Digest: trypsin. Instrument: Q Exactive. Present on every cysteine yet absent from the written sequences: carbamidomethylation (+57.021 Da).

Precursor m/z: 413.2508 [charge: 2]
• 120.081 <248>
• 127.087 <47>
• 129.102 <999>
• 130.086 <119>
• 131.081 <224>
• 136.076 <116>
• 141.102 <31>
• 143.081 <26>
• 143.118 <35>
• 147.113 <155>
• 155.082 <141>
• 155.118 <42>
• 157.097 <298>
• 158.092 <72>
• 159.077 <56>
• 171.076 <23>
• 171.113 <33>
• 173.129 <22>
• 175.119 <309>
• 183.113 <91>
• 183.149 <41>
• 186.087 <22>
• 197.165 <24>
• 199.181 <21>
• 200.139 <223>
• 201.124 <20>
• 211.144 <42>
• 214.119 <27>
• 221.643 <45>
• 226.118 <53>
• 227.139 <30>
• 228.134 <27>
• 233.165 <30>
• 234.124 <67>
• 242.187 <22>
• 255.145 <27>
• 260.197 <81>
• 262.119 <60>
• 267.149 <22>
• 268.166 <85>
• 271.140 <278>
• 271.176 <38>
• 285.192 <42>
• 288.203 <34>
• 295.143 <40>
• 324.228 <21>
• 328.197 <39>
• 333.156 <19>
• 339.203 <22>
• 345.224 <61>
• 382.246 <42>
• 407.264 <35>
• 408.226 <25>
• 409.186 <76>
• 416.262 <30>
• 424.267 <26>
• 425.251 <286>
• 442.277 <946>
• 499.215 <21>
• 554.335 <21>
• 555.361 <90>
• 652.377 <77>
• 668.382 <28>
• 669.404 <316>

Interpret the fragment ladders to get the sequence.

Neutral mass 824.487 Da (precursor m/z 413.2508, 2+).

y-ion series, C-terminus onward, starting at 19.018 (water plus a proton):
y1 175.119: +156.101 = R
y2 288.203: +113.084 = L/I
y3 345.224: +57.021 = G
y4 442.277: +97.053 = P
y5 555.361: +113.084 = L/I
y6 669.404: +114.043 = N
What is left from the last y ion to MH+: 156.09 = a gap that could be R, or G + V

b ladder as read from the N-terminus, with a proton (1.007) as the base:
b? 157.097: +156.090 = a gap that could be R, or G + V
b? 271.140: +114.043 = N

Putting the steps together: [gap 156.090]NLPGLR. This is not a full sequence. I and L are not distinguished.

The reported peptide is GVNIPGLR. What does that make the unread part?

GV accounts for the 156.090 gap (calc. 156.090).
Its calculated mass is 824.487 Da, and the precursor gives 824.487.

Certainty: high, 99%
Annotation: 129.10 -> a2 | 442.28 -> y4 | 669.40 -> y6 | 175.12 -> y1 | 157.10 -> b2 | 425.25 -> y4-17 | 271.14 -> b3 | 200.14 -> internal NI-28 | 155.08 -> internal PG | 555.36 -> y5 | 268.17 -> internal IPG | 652.38 -> y6-17 | 158.09 -> y1-17 | 345.22 -> y3 | 127.09 -> internal PG-28 | 221.64 -> y4^2 | 211.14 -> internal IP | 183.15 -> internal IP-28 | 328.20 -> y3-17 | 271.18 -> y2-17 | 143.12 -> internal GL-28 | 288.20 -> y2 | 171.11 -> internal GL | 214.12 -> internal VN | 228.13 -> internal NI | 424.27 -> y4-18